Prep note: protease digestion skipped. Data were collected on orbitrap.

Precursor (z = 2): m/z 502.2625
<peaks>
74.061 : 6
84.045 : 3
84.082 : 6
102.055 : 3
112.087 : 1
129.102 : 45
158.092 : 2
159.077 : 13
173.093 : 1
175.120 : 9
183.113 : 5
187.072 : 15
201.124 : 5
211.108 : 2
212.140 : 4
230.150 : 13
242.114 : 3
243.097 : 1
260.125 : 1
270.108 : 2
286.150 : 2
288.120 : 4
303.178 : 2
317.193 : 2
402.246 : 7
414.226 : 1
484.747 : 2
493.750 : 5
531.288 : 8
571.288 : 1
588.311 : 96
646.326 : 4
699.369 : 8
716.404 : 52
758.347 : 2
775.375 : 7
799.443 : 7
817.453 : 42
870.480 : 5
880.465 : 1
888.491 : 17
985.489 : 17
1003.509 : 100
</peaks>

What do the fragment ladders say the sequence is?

A precursor at m/z 502.2625 with charge 2+ means a neutral mass of 1002.510 Da.

y-ion series, C-terminus onward, starting at 19.018 (water plus a proton):
y1 175.120: +156.102 = R
y2 303.178: +128.058 = Q
y3 402.246: +99.068 = V
y4 531.288: +129.042 = E
y5 588.311: +57.023 = G
y6 716.404: +128.093 = K
y7 817.453: +101.049 = T
y8 888.491: +71.038 = A
From: last y ion; to: whole peptide (MH+); difference: 115.03 = D

We read the b series from the N-terminus, starting from a proton (1.007):
b 187.072: +186.065 = possibly W, or A + D, or E + G
b 288.120: +101.048 = T

The peptide that matches is DATKGEVQR, with a calculated mass of 1002.509 Da.

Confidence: confident
Peak annotations: 74.061 immonium T; 84.045 immonium E-H2O; 84.082 immonium K-NH3; 102.055 immonium E; 112.087 immonium R-NH3; 158.092 y1-NH3; 159.077 a2; 173.093 int(AT); 175.120 y1; 187.072 b2; 212.140 int(TK-H2O); 230.150 int(TK); 260.125 a3; 270.108 b3-H2O; 286.150 y2-NH3; 288.120 b3; 303.178 y2; 402.246 y3; 493.750 precursor-NH3^2; 531.288 y4; 571.288 y5-NH3; 588.311 y5; 716.404 y6; 799.443 y7-H2O; 817.453 y7; 870.480 y8-H2O; 888.491 y8